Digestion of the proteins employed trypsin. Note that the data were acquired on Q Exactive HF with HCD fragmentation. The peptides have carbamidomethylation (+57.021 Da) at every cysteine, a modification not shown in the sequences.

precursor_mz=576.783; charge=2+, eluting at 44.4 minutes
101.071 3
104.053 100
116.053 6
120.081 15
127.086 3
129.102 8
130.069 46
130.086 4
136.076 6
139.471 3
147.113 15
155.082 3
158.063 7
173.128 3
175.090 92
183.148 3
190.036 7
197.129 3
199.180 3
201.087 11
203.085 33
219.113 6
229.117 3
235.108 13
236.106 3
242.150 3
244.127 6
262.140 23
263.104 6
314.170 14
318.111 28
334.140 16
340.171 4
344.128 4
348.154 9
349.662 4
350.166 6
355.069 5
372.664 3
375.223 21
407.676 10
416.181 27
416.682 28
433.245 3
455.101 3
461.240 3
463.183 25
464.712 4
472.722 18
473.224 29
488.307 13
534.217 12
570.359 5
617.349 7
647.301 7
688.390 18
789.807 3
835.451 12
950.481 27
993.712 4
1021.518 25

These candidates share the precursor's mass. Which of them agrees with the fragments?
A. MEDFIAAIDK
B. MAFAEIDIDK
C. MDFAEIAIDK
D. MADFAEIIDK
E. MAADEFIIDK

MADFAEIIDK, candidate D. In terms of matched b and y ions, the counts are 4 for A, 6 for B, 5 for C, 11 for D and 7 for E.

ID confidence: secure, 99%
Explained peaks:
imm. M	104.053
a2	175.090
b2	203.085
b3	318.111
y8	950.481
internal DFAE	463.183
y9	1021.518
y2	262.140
y3	375.223
y6	688.390
internal ADF	334.140
imm. F	120.081
y1	147.113
internal AEI	314.170
internal DF-CO	235.108
y4	488.307
y7	835.451
internal AE	201.087
internal FAE	348.154
y1-H2O	129.102
y5	617.349
internal FA	219.113
internal DF	263.104
y2-H2O	244.127
y1-NH3	130.086
internal ID	229.117
internal FAEI	461.240